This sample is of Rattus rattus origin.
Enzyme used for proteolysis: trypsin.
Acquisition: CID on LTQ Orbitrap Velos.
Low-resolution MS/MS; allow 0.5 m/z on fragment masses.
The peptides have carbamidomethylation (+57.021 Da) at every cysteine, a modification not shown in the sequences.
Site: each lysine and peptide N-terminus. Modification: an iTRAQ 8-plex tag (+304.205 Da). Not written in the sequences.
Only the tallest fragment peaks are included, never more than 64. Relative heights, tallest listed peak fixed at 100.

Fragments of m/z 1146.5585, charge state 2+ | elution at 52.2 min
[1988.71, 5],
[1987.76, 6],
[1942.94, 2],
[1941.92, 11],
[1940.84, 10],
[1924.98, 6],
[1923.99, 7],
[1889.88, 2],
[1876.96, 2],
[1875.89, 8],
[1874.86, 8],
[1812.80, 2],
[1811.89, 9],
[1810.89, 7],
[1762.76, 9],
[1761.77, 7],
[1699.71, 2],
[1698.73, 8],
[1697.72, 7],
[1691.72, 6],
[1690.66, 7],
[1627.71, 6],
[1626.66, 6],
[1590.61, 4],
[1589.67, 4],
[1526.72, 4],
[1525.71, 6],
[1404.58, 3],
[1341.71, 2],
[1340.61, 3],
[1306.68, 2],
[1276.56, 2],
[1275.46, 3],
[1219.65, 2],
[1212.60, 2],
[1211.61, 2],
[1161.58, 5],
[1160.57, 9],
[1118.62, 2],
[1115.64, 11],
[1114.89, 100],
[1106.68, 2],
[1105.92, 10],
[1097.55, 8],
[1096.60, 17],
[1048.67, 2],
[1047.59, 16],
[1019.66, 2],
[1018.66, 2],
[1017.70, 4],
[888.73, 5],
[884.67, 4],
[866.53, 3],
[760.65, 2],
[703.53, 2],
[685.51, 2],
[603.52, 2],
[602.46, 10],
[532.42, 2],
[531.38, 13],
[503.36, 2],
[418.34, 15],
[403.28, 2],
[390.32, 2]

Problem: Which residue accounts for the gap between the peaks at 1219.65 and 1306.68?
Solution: The observed gap, 87.03, agrees with the residue mass of serine (S), 87.03.

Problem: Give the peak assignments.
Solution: 403.28 y3 +DIR, 1160.57 y9, 1275.46 y10 +D, 1404.58 y11 +E, 1589.67 y13 +GQ, 1690.66 y14 +T, 1761.77 y15 +A, 1874.86 y16 +L, 418.34 b1 +L, 531.38 b2 +L, 602.46 b3 +A, 703.53 b4 +T, 888.73 b6 +GQ, 1017.70 b7 +E, 1219.65 b9 +DS, 1306.68 b10 +S, 1889.88 b14, 685.51 b4-H2O, 390.32 a1, 503.36 a2, 532.42 b2+i, 603.52 b3+i, 1018.66 b7+i, 1161.58 y9+i, 1276.56 y10+i, 1590.61 y13+i, 1691.72 y14+i, 1762.76 y15+i, 1875.89 y16+i

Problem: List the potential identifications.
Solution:
- LLATGQEDSSCM(+15.99)LYDIR	0.99